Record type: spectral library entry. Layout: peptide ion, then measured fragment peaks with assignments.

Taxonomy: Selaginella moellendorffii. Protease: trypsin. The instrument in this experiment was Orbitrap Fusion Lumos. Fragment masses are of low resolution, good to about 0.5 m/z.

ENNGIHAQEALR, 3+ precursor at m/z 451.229
(187.14 5)
(215.23 6)
(288.37 2)
(307.92 2)
(340.27 2)
(343.86 8)
(344.93 2)
(359.33 4) <y3>
(360.32 5)
(361.39 2)
(365.96 7)
(368.45 4)
(371.00 1)
(381.17 2)
(397.26 3)
(401.52 2)
(404.14 2)
(406.62 2)
(413.02 26) <y7²⁺>
(414.05 2)
(415.39 8)
(416.45 3)
(418.72 2)
(421.26 1)
(423.68 2)
(424.45 2)
(425.38 2)
(426.65 1)
(428.02 4)
(430.19 5)
(432.41 2)
(433.51 7)
(434.26 18)
(435.60 2)
(436.48 1)
(437.20 2)
(439.65 100)
(440.50 10)
(441.67 2)
(442.55 14)
(443.43 2)
(444.57 9)
(445.37 6)
(459.42 2)
(460.43 2)
(465.33 2)
(469.54 9) <y8²⁺>
(472.94 1)
(478.61 2)
(479.97 4)
(482.32 3)
(488.39 9) <y4>
(489.36 2) <y4 isotope>
(490.30 2)
(495.15 7)
(495.99 9)
(498.11 12) <y9²⁺>
(499.02 2)
(509.40 2)
(510.33 7)
(511.46 2)
(516.44 1)
(517.51 2)
(518.57 1)
(523.10 2)
(524.16 3)
(526.00 2)
(529.36 2)
(539.50 2)
(540.80 2)
(544.15 2)
(545.67 4)
(546.63 5)
(552.86 2)
(555.08 8)
(555.86 3)
(560.82 2)
(561.99 2)
(569.11 4)
(570.03 2)
(571.10 6)
(572.09 4)
(573.20 3)
(574.22 1)
(575.24 6)
(575.99 4)
(588.58 2)
(602.39 1)
(603.45 2)
(606.73 2)
(611.97 2)
(614.43 3)
(615.46 2)
(616.59 2)
(617.67 7)
(630.62 2)
(674.67 2)
(686.40 30)
(687.41 12)
(688.49 3)
Reliability: 0.99

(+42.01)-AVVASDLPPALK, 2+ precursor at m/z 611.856
(303.15 3)
(312.20 11) <b3>
(313.28 5)
(342.28 3)
(355.22 8)
(356.17 2)
(360.05 4)
(377.36 2)
(382.44 3)
(383.37 14) <b4>
(384.33 3) <b4 isotope>
(428.40 6) <y4>
(463.27 5)
(482.70 3)
(484.23 4)
(488.20 3)
(497.61 7)
(498.31 3)
(502.33 3)
(508.32 2)
(509.43 3)
(510.80 12)
(511.42 4)
(518.64 4)
(525.48 100) <y5>
(526.55 20) <y5 isotope>
(529.04 3)
(536.35 3)
(544.82 3)
(549.43 2)
(551.47 3)
(555.34 6)
(557.44 4)
(558.40 3)
(559.37 2)
(567.32 13) <b6-H2O>
(574.66 6)
(576.41 5)
(579.25 3)
(580.30 5)
(583.69 3)
(584.69 3)
(585.39 24) <b6>
(586.37 8) <b6 isotope>
(587.40 5)
(588.71 4)
(591.69 5)
(593.58 17)
(594.35 16)
(595.06 4)
(599.11 12)
(600.08 16)
(601.76 11)
(602.72 27)
(603.53 21)
(604.40 6)
(638.59 15) <y6>
(639.68 7) <y6 isotope>
(644.57 3)
(645.59 4)
(647.76 3)
(659.55 4)
(666.53 8)
(670.57 5)
(680.37 2)
(697.92 12)
(698.54 70) <b7>
(699.54 19) <b7 isotope>
(711.32 3)
(719.60 6)
(720.63 4)
(723.88 3)
(752.06 4)
(752.82 3)
(753.70 16) <y7>
(757.73 7)
(758.85 3)
(771.75 3)
(795.65 3) <b8>
(799.79 5)
(802.15 2)
(812.30 2)
(827.07 3)
(835.46 6)
(840.71 22) <y8>
(841.67 9) <y8 isotope>
(842.93 3)
(847.62 3)
(866.81 3)
(867.78 5)
(874.76 2)
(902.36 4)
(911.76 15) <y9>
(912.82 3) <y9 isotope>
(963.05 3)
(963.75 8) <b10>
(964.58 2) <b10 isotope>
(1076.81 7) <b11>
(1077.86 3) <b11 isotope>
(1143.81 2)
Reliability: 0.99

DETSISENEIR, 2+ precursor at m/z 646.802
(217.06 3)
(346.24 5) <b3>
(397.34 5)
(415.21 6) <b4-H2O>
(417.49 3) <y3>
(425.47 3)
(433.30 3) <b4>
(476.47 2)
(500.42 3)
(501.39 3)
(503.46 3)
(510.41 5)
(516.07 4)
(518.26 3)
(525.10 16) <y9²⁺>
(528.34 41) <b5-H2O>
(529.27 5) <b5-H2O isotope>
(530.52 3)
(531.52 7) <y4>
(538.70 4)
(540.10 13)
(541.15 3)
(546.38 14) <b5>
(547.29 4) <b5 isotope>
(548.94 3)
(552.80 3)
(554.62 3)
(556.93 3)
(566.49 3)
(568.73 2)
(580.41 4)
(584.36 3)
(588.32 4)
(589.47 7)
(593.16 5)
(594.86 3)
(597.34 10)
(599.51 5)
(602.46 6)
(603.50 4)
(608.55 3)
(611.76 5)
(613.23 3)
(614.03 3)
(615.24 4)
(616.24 10)
(617.15 9)
(619.27 3)
(620.39 6)
(622.89 5)
(624.38 3)
(628.29 15)
(629.18 55)
(630.07 21)
(630.86 5)
(631.53 8)
(632.73 6)
(633.40 8) <b6>
(634.20 14)
(635.35 18)
(636.75 7)
(638.07 100) <p-H2O²⁺>
(639.03 9)
(660.49 13) <y5>
(661.45 5) <y5 isotope>
(667.62 10)
(668.61 3)
(728.60 2)
(740.68 5)
(743.66 3)
(744.45 3)
(747.47 99) <y6>
(748.48 28) <y6 isotope>
(749.49 3)
(751.04 2)
(762.72 4)
(764.43 4)
(780.65 5)
(781.54 3)
(786.62 3)
(825.04 3)
(827.67 3)
(829.82 3)
(837.69 13)
(838.68 10)
(848.51 3)
(860.64 19) <y7>
(861.64 5) <y7 isotope>
(877.73 3)
(947.67 19) <y8>
(948.62 10) <y8 isotope>
(950.87 3)
(980.64 5)
(1007.94 3)
(1048.75 9) <y9>
(1049.92 7) <y9 isotope>
(1100.87 3)
(1117.95 3)
(1118.65 7) <b10>
(1119.78 4) <b10 isotope>
Reliability: 0.99

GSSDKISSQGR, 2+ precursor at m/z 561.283
(201.17 17)
(229.14 15)
(277.23 6)
(300.21 34)
(301.27 7)
(347.26 22) <b4>
(361.19 6)
(382.30 8)
(411.80 9)
(418.20 7)
(422.32 7)
(422.99 16)
(424.73 19)
(425.57 18)
(435.33 8)
(446.54 7)
(447.25 24) <y4>
(447.90 12)
(459.81 7)
(463.32 47)
(464.40 9)
(468.59 7)
(474.33 8)
(475.34 53) <b5>
(476.35 11) <b5 isotope>
(482.51 7)
(495.57 7)
(497.66 6)
(499.72 6)
(506.40 8)
(512.52 6)
(516.38 7) <y5-H2O>
(517.55 7)
(523.51 6)
(525.67 6)
(529.42 7)
(534.35 48) <y5>
(535.21 20) <y5 isotope>
(536.07 6)
(539.32 12)
(540.24 15)
(541.19 12)
(542.58 11)
(543.62 19)
(544.56 9)
(545.51 12)
(546.37 6)
(547.31 12)
(548.65 20)
(549.90 15)
(550.71 5)
(551.72 26)
(552.54 93) <p-H2O²⁺>
(553.45 18)
(554.83 14)
(574.47 16)
(586.88 6)
(588.42 69) <b6>
(589.46 17) <b6 isotope>
(603.09 6)
(617.35 6)
(625.61 6)
(626.67 7)
(628.58 8)
(647.49 44) <y6>
(648.54 15) <y6 isotope>
(659.47 100)
(660.48 29)
(661.65 8)
(674.47 7)
(675.25 5)
(679.51 5)
(692.39 6)
(696.46 7)
(697.57 5)
(708.51 5)
(715.27 8)
(717.70 18)
(719.05 11)
(721.62 25)
(722.54 13)
(736.51 6)
(748.60 6)
(749.76 12)
(772.80 5)
(775.61 17) <y7>
(776.72 9) <y7 isotope>
(821.84 7)
(822.60 79)
(823.58 38)
(843.66 27)
(844.61 18)
(845.70 10)
(890.62 9) <y8>
(891.62 8)
(893.62 51)
(894.62 15)
(908.67 20)
(909.68 20)
(910.63 12)
Reliability: 0.95

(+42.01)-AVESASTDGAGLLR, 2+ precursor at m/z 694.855
(316.25 6)
(371.24 7)
(401.37 5)
(411.42 4) <b4-H2O>
(453.19 5)
(458.31 9) <y4>
(460.34 9)
(468.24 6)
(482.38 7) <b5-H2O>
(486.35 24)
(487.43 4)
(500.38 5) <b5>
(508.85 9)
(510.25 5)
(573.19 5)
(579.76 5)
(586.41 12) <y6>
(587.51 5)
(588.81 8)
(598.10 4)
(599.44 5)
(601.61 8)
(607.50 10)
(610.65 42)
(611.65 5)
(613.95 16)
(616.26 4)
(620.02 5)
(636.92 5)
(639.00 6)
(650.61 5)
(651.82 6)
(653.50 8)
(655.28 5)
(656.38 6)
(659.69 5)
(661.08 8)
(663.57 7)
(665.51 5)
(667.59 7)
(668.60 5)
(670.52 5) <b7-H2O>
(671.56 5)
(673.84 5)
(675.30 4)
(676.88 25)
(677.62 36)
(678.60 13)
(680.16 5)
(683.23 11)
(684.04 14)
(685.81 28)
(686.71 54)
(731.77 18)
(732.76 5)
(733.89 5)
(777.23 10)
(783.57 13)
(785.62 6)
(802.64 8) <y8>
(803.59 9) <b8>
(804.46 5) <b8 isotope>
(805.21 8)
(806.02 4)
(817.68 6)
(825.37 7)
(834.48 4)
(853.51 6)
(857.78 6)
(860.26 5)
(875.97 5)
(878.94 6)
(889.71 12) <y9>
(890.73 8) <y9 isotope>
(898.50 5)
(902.75 7)
(904.72 100)
(905.68 23)
(906.52 4)
(919.53 4)
(929.35 40)
(930.41 30)
(931.66 10)
(932.68 7)
(935.74 4)
(960.72 4) <y10>
(961.66 5)
(1001.73 10)
(1002.77 4)
(1019.81 45)
(1020.75 22)
(1047.91 5)
(1101.69 10) <b12>
(1130.81 8)
(1148.83 21)
(1149.71 6)
(1214.85 5) <b13>
(1219.85 17)
(1220.84 6)
(1245.07 5)
Reliability: 0.99

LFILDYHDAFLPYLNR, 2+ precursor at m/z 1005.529
(662.56 68) <y5>
(663.47 18) <y5 isotope>
(704.67 16)
(773.55 29)
(775.71 37) <y6>
(803.89 13)
(823.86 15)
(824.94 17)
(832.42 15)
(843.48 15)
(855.28 20)
(870.36 19)
(875.71 15) <y14²⁺>
(885.40 20)
(887.47 16)
(896.73 21)
(898.40 21)
(899.59 15)
(900.84 15)
(902.72 14) <b7>
(916.55 16)
(918.69 18)
(920.31 15)
(922.76 36) <y7>
(923.62 13) <y7 isotope>
(926.24 14)
(930.11 14)
(932.66 18)
(944.87 16)
(947.00 22)
(949.76 25)
(950.96 35)
(951.98 15)
(955.05 34)
(962.88 16)
(965.45 22)
(966.49 20)
(968.82 22)
(969.71 14)
(970.63 17)
(971.67 21)
(972.48 29)
(974.86 14)
(975.73 18)
(978.14 28)
(979.12 18)
(979.89 16)
(981.65 29)
(982.93 31)
(983.78 20)
(985.53 18)
(986.55 27)
(987.45 71)
(988.28 41)
(989.73 18)
(991.47 100)
(992.30 47)
(993.21 16)
(993.90 81) <y8>
(995.63 15)
(1017.36 22)
(1018.22 14)
(1025.78 22)
(1050.03 14)
(1050.66 14)
(1055.60 17)
(1060.45 18)
(1066.96 21)
(1070.00 14)
(1083.87 14)
(1088.85 29) <b9>
(1089.85 18) <b9 isotope>
(1097.12 20)
(1108.81 43) <y9>
(1109.94 26) <y9 isotope>
(1159.18 14)
(1159.79 16)
(1160.45 13)
(1174.57 16)
(1196.33 14)
(1204.67 19)
(1223.11 14)
(1232.10 15)
(1235.92 36) <b10>
(1236.97 14) <b10 isotope>
(1238.09 21)
(1244.04 19)
(1245.89 66) <y10>
(1246.80 26) <y10 isotope>
(1247.88 13)
(1252.21 39)
(1253.00 40)
(1288.59 15)
(1329.03 13)
(1344.98 14)
(1348.91 72) <b11>
(1349.98 47) <b11 isotope>
(1368.83 23)
(1409.10 28)
(1524.10 31) <y12>
Reliability: 0.99